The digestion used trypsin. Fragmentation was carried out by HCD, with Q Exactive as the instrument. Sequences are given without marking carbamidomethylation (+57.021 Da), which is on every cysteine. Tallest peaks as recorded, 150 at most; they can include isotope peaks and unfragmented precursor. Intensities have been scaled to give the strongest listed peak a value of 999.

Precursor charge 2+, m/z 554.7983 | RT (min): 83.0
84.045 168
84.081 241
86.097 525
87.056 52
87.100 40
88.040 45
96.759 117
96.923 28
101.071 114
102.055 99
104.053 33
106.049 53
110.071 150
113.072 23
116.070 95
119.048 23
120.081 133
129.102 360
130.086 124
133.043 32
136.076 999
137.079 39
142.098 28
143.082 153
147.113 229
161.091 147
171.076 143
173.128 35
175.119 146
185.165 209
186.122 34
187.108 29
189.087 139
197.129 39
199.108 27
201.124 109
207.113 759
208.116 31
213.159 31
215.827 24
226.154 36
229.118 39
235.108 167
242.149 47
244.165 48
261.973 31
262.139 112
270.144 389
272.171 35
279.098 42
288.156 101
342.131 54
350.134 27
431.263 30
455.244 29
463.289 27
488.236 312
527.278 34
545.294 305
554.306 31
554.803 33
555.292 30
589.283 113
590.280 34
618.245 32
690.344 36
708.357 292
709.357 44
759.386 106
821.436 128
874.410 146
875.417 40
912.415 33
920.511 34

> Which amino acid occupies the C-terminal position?
Residue: lysine (K).

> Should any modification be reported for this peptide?
No reportable modification.

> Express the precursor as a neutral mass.
1107.582 Da = 2 × (m/z − 1.00728).

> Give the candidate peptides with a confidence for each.
STVIYPATEK (confidence 99%)

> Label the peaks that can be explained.
147.11 y1, 545.29 y5, 708.36 y6, 821.44 y7, 920.51 y8, 189.09 b2, 288.16 b3, 129.10 y1-18, 130.09 y1-17, 527.28 y5-18, 690.34 y6-18, 171.08 b2-18, 270.14 b3-18, 161.09 a2, 554.80 parent^2, 173.13 int(TV-28), 185.17 int(VI-28), 201.12 int(TV), 213.16 int(VI), 84.05 Imm-E-18, 84.08 Imm-K-17, 86.10 Imm-L/I, 102.06 Imm-E, 136.08 Imm-Y, 87.10 Imm-L/I iso1, 137.08 Imm-Y iso1, 709.36 y6 iso1

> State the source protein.
m7GpppX diphosphatase (TRIADDRAFT_18652, B3RIU5, Trichoplax adhaerens), residues 86 to 95.

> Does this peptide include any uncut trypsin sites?
None present.